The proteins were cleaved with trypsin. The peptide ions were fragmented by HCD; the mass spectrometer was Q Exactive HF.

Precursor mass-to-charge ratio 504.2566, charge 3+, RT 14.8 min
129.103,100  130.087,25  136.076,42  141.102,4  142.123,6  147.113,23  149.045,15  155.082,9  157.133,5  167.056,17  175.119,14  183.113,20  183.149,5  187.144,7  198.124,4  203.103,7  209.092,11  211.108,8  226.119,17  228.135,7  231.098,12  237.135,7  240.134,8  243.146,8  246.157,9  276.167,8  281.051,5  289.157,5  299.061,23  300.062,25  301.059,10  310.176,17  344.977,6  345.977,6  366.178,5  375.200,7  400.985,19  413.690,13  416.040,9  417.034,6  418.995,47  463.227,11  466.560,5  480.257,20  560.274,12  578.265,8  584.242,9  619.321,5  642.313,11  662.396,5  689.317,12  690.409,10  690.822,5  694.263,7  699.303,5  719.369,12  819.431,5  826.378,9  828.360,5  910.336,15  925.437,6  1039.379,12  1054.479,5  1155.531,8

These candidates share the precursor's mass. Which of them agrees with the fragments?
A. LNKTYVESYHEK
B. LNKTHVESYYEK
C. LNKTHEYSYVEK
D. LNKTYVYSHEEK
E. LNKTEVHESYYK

LNKTEVHESYYK, candidate E.

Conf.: almost certain, 99%
Peak labels:
  147.113 y(1)
  310.176 y(2)
  560.274 y(4)
  689.317 y(5)
  826.378 y(6)
  413.690 y(6)^2
  925.437 y(7)
  463.227 y(7)^2
  1054.479 y(8)
  1155.531 y(9)
  578.265 y(9)^2
  642.313 y(10)^2
  466.560 y(11)^3
  228.135 b(2)
  129.103 y(1)-H2O
  130.087 y(1)-NH3
  690.822 y(11)-NH3^2
  211.108 b(2)-NH3
  366.178 int. EVH
  136.076 imm(Y)